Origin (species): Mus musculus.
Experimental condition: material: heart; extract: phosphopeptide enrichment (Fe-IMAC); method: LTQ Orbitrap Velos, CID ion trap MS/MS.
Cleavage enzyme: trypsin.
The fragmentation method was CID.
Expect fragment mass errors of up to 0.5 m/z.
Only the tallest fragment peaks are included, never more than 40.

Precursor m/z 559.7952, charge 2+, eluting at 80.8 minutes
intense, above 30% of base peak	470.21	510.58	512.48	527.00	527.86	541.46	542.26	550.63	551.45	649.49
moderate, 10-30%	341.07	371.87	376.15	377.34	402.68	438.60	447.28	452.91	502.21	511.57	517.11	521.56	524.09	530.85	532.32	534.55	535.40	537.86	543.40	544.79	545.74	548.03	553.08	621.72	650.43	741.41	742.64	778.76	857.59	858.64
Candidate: (+27.99)-AQLEFNQIK
Probability correct: 0.90
Mods: formylation on the N-terminus
Chemical formula: C50H79N13O16
Precursor mass error: -0.8 ppm
Explained intensity: 26%
Bond coverage: 4 of 8
Residues whose order the peaks leave open: Q2-L3, N6-K9
Identified fragments:
b3+: 341.07
b4+: 470.21
y4+: 502.21
y8++: 510.58
precursor-H2O++: 550.63
y5+: 649.49
y5+ isotope: 650.43